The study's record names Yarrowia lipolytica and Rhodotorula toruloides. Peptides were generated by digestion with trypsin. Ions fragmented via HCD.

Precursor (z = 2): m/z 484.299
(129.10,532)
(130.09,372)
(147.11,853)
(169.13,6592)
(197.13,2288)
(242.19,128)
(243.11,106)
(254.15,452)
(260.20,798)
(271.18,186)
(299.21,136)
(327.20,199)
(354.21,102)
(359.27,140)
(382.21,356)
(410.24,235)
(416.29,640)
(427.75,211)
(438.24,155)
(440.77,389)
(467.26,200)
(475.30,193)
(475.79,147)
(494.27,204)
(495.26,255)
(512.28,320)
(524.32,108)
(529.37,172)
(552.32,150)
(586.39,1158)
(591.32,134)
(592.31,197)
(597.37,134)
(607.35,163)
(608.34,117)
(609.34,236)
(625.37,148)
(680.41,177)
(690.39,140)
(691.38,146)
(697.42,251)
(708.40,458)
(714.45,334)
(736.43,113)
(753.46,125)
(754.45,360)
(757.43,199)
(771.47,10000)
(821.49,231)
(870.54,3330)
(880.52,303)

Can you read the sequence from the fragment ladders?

The precursor, m/z 484.299 with charge state 2+, has neutral mass 966.583 Da.

Reading from the C-terminal end, the y series starts at water plus a proton (19.018):
y1 147.11: +128.09 = K
y2 260.20: +113.09 = L/I
y3 359.27: +99.07 = V
y4 416.29: +57.02 = G
y5 529.37: +113.08 = L/I
y6 586.39: +57.02 = G
y7 714.45: +128.06 = Q
y8 771.47: +57.02 = G
y9 870.54: +99.07 = V
Last y -> MH+ (whole peptide): 97.05 = P

b ions: N-terminus first, starting mass one proton (1.007):
b2 197.13: +196.12 = maybe P + V; order not shown
b3 254.15: +57.02 = G
b4 382.21: +128.06 = Q
b6 552.32: +170.11 = maybe A + V, or G + L/I; order not shown
b7 609.34: +57.02 = G
b8 708.40: +99.06 = V
b9 821.49: +113.09 = L/I
MH+ less water exceeds the last b ion by 128.09, corresponding to K

The spectrum is assigned to PVGQGLGVLK, calculated mass 966.586 Da. Telling L from I takes more than these masses.

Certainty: 99%
Matched peaks:
- 129.10: y1-H2O
- 130.09: y1-NH3
- 147.11: y1
- 169.13: a2
- 197.13: b2
- 242.19: y2-H2O
- 243.11: GQG internal
- 254.15: b3
- 260.20: y2
- 327.20: GLGV internal
- 354.21: a4
- 359.27: y3
- 382.21: b4
- 416.29: y4
- 475.30: precursor-H2O 2+
- 475.79: precursor-NH3 2+
- 524.32: a6
- 529.37: y5
- 552.32: b6
- 586.39: y6
- 591.32: b7-H2O
- 592.31: b7-NH3
- 609.34: b7
- 680.41: a8
- 690.39: b8-H2O
- 691.38: b8-NH3
- 697.42: y7-NH3
- 708.40: b8
- 714.45: y7
- 754.45: y8-NH3
- 771.47: y8
- 821.49: b9
- 870.54: y9